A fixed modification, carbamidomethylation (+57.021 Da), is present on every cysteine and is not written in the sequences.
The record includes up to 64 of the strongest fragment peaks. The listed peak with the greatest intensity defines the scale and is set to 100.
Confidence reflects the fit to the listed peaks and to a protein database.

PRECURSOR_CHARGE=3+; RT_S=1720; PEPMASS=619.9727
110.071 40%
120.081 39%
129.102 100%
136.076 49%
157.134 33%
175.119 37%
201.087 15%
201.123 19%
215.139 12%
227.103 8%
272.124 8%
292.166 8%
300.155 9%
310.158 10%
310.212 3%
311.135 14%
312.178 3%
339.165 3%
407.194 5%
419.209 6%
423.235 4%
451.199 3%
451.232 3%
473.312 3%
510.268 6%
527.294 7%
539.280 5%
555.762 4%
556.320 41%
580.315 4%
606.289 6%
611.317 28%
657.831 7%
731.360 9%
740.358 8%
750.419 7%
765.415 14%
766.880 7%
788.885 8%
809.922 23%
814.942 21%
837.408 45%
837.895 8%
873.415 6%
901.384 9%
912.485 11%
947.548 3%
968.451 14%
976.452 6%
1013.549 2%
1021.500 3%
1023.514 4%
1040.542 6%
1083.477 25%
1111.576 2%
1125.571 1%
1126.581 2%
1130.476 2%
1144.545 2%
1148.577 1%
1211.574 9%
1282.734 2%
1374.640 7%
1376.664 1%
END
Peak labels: 120.081 immonium F, 136.076 immonium Y, 157.134 a2, 175.119 y1, 272.124 int. AAE, 300.155 int. AEV, 407.194 int. YKD, 419.209 y7 2+, 423.235 y3, 510.268 y4, 606.289 y10 2+, 611.317 y5, 740.358 y6, 837.408 y7, 968.451 y8, 1021.500 b9, 1083.477 y9, 1211.574 y10, 1374.640 y11
Interpretation: LAAEVYKDMPETSFTR (99%)
PTMs: none; Chemical formula: C82H128N20O27S; Error: -0.8 ppm; Matched intensity: 42%; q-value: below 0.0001; Protein's organism: Homo sapiens

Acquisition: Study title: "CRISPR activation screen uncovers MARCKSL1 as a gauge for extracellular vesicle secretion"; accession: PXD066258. The biological source of the sample is Homo sapiens. TurboID streptavidin pull-down gel bands; reduction, alkylation, in-gel trypsin digestion. The digest was prepared with trypsin. Fragmentation | HCD.